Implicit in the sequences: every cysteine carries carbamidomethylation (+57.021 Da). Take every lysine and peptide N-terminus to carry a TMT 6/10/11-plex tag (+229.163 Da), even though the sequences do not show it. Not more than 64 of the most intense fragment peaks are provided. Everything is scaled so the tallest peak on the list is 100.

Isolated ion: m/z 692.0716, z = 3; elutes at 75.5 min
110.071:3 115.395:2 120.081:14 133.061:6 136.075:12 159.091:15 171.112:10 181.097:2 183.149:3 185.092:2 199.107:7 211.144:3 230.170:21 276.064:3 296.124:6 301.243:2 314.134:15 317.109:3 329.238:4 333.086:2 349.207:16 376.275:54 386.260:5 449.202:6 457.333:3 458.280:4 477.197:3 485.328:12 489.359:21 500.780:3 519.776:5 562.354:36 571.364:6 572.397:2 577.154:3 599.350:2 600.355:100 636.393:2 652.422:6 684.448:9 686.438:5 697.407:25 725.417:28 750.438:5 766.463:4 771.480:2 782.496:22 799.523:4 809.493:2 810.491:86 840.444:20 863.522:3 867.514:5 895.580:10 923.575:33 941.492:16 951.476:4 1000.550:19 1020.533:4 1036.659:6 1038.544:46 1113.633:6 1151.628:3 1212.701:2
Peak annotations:
mz,ion
136.08,immonium Y
159.09,immonium W
171.11,int PT-28
181.10,int PT-18
183.15,int PL-28
199.11,int PT
211.14,int PL
230.17,tag ion
296.12,int PTD-18
301.24,a1
314.13,int PTD
329.24,b1
376.28,y1
386.26,b2
457.33,a3
477.20,int PTDY
485.33,b3
519.78,y6^2
562.35,y2
600.36,b4
697.41,b5
725.42,y3
782.50,a6
810.49,b6
840.44,y4
895.58,a7
923.58,b7
941.49,y5
1020.53,y6-18
1036.66,b8
1038.54,y6
1151.63,y7
Matches:
- VGVDPLIIPTDYWK, probability 0.99
PTMs: only the fixed ones | Error: +0.7 ppm | Intensity explained: 78% | Bonds covered: 13 of 13 | From protein: Xaa-Pro aminopeptidase 1 (Xpnpep1, Q6P1B1) | Organism: Mus musculus | Order not shown by the fragments: none

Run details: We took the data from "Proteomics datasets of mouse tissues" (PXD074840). Organism of origin: Mus musculus. Recorded for this sample: strain: C57BL/6N; sex: male and female mixed in TMT set. The peptides come from proteins digested with trypsin. Tandem mass spectra were obtained on Orbitrap Exploris 240 by means of HCD fragmentation.